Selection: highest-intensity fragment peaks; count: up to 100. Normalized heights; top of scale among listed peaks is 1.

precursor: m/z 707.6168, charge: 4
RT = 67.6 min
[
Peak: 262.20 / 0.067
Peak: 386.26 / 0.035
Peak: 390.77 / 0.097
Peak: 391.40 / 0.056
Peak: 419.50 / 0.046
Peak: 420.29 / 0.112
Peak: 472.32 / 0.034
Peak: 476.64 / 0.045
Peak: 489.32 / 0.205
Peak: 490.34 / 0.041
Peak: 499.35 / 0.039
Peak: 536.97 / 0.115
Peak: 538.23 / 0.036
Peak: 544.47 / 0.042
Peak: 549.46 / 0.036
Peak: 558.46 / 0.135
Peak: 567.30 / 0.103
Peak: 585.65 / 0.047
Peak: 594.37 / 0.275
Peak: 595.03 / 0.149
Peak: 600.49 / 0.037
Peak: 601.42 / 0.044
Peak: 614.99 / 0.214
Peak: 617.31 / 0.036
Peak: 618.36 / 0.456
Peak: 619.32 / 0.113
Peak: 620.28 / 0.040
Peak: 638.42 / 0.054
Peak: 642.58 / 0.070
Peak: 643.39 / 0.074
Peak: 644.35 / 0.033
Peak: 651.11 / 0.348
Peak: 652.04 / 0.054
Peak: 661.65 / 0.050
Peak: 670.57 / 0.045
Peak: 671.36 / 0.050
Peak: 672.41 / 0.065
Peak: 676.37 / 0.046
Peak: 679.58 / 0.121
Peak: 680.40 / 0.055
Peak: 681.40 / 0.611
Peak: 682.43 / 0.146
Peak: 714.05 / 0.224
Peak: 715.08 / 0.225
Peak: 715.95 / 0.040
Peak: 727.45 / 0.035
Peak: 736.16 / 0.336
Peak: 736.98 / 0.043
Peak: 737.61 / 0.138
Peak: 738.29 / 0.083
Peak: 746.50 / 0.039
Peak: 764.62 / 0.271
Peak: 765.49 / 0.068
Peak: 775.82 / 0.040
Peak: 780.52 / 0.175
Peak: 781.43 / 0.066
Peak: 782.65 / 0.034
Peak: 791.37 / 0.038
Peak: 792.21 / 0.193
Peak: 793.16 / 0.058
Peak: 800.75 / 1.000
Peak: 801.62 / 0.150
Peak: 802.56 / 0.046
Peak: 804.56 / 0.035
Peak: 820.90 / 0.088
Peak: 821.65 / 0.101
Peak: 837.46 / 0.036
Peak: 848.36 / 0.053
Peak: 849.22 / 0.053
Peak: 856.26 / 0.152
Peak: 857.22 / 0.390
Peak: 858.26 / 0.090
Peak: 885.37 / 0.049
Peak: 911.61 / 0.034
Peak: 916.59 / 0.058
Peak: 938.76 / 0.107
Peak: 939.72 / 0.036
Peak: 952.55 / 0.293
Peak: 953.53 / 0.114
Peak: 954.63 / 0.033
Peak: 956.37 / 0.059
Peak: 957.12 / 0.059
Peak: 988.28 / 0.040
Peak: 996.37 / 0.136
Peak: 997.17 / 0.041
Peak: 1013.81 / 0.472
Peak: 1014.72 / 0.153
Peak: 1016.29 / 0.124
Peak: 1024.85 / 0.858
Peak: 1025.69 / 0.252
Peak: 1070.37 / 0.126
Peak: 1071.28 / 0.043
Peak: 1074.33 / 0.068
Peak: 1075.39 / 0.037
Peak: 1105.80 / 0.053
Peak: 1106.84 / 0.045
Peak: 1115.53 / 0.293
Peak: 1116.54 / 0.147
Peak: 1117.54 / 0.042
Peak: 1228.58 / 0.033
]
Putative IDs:
* [iTRAQ8plex]-DFNVGDYIEAVLDRNLAENISR (confident)
Modified residues: an iTRAQ 8-plex tag on the N-terminus
Formula: C116[13C]7H195N34[15N]O41
Calculated monoisotopic mass: 2826.4455 Da
Intensity explained: 67%
Cleavages seen: 19 of 21
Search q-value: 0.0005
Measured neutral mass: 2826.438 Da
Order not fixed by the main ion series: N19-I20, S21-R22
Annotated peaks:
  262.20 y2
  489.32 y4
  618.36 y5
  916.59 y8
  536.97 y9++
  594.37 y10++
  651.11 y11++
  736.16 y13++
  800.75 y14++
  857.22 y15++
  938.76 y16++
  996.37 y17++
  1024.85 y18++
  420.29 b1
  567.30 b2
  681.40 b3
  780.52 b4
  390.77 b4++
  837.46 b5
  952.55 b6
  1115.53 b7
  558.46 b7++
  1228.58 b8
  614.99 b8++
  715.08 b10++
  764.62 b11++
  820.90 b12++
  1013.81 b15++
  1070.37 b16++
  1105.80 b17++
  472.32 y4-NH3
  671.36 y6-H2O
  672.41 y6-NH3
  490.34 y4 iso1
  619.32 y5 iso1
  682.43 b3 iso1
  781.43 b4 iso1
  953.53 b6 iso1
  1116.54 b7 iso1

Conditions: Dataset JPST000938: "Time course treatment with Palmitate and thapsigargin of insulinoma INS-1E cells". Organism(s): Rattus rattus. Conditions of this sample: material: INS-1E insulinoma cells; strain: INS-1E. Digestion of the proteins employed trypsin. Fragment spectra were generated by CID and measured on LTQ Orbitrap Velos. Fragment m/z values are accurate only to about 0.5.